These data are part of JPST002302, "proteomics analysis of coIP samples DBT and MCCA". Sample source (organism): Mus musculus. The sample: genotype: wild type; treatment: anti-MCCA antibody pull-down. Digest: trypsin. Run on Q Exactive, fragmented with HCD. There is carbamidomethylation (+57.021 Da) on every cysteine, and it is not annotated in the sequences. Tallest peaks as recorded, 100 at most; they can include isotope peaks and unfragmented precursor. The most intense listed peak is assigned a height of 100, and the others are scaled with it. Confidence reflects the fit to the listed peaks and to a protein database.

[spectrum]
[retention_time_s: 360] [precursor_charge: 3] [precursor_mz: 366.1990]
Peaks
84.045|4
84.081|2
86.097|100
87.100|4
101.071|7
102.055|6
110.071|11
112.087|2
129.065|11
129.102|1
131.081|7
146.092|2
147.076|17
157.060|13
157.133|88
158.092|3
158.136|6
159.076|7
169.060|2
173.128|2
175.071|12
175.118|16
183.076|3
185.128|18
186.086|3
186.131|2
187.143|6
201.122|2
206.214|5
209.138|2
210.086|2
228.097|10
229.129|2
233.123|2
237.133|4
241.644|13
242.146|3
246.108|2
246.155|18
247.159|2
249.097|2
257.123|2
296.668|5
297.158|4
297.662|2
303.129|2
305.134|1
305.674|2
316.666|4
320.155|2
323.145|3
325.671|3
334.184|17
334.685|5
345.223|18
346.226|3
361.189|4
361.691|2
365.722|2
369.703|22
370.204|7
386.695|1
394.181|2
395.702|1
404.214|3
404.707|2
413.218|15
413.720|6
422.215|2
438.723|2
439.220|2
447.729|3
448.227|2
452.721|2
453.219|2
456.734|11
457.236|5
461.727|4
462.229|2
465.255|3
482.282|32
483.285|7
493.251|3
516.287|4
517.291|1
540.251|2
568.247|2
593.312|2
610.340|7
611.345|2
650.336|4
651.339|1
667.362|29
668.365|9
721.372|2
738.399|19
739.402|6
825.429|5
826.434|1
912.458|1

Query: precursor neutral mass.
1095.575 Da, from (m/z − 1.00728) × 3.

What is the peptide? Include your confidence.
ALSSAGQHVAR
Assignment confidence: firm, 99%

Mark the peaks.
Imm-Q-NH3 84.045, Imm-L/I 86.097, Imm-L/I 13C 87.100, Imm-Q 101.071, Imm-H 110.071, Imm-R-NH3 112.087, internal AG 129.065, internal SA-CO 131.081, internal SS-CO 147.076, internal SS-H2O 157.060, a2 157.133, y1-NH3 158.092, a2 13C 158.136, internal SA 159.076, internal LS-CO 173.128, internal SS 175.071, y1 175.118, b2 185.128, internal GQ 186.086, b2 13C 186.131, internal LS 201.122, internal HV-CO 209.138, internal SSA-H2O 228.097, y2-NH3 229.129, internal HV 237.133, y4²⁺ 241.644, y4²⁺ 13C 242.146, internal SSA 246.108, y2 246.155, y2 13C 247.159, internal AGQ 257.123, y5-NH3²⁺ 297.158, y5-NH3²⁺ 13C 297.662, internal SSAG 303.129, y5²⁺ 305.674, internal GQH 323.145, y6-NH3²⁺ 325.671, y6²⁺ 334.184, y6²⁺ 13C 334.685, y3 345.223, y3 13C 346.226, y7-NH3²⁺ 361.189, y7-NH3²⁺ 13C 361.691, y7²⁺ 369.703, y7²⁺ 13C 370.204, internal AGQH 394.181, y8-H2O²⁺ 404.214, y8-NH3²⁺ 404.707, y8²⁺ 413.218, y8²⁺ 13C 413.720, internal GQHV 422.215, y9-H2O²⁺ 447.729, y9-H2O²⁺ 13C 448.227, y9²⁺ 456.734, y9²⁺ 13C 457.236, y4-NH3 465.255, y4 482.282, y4 13C 483.285, y5-NH3 593.312, y5 610.340, y5 13C 611.345, y6-NH3 650.336, y6-NH3 13C 651.339, y6 667.362, y6 13C 668.365, y7-NH3 721.372, y7 738.399, y7 13C 739.402, y8 825.429, y8 13C 826.434, y9 912.458

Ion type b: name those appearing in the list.
b2.

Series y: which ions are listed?
y1, y2, y3, y4, y5, y6, y7, y8 and y9.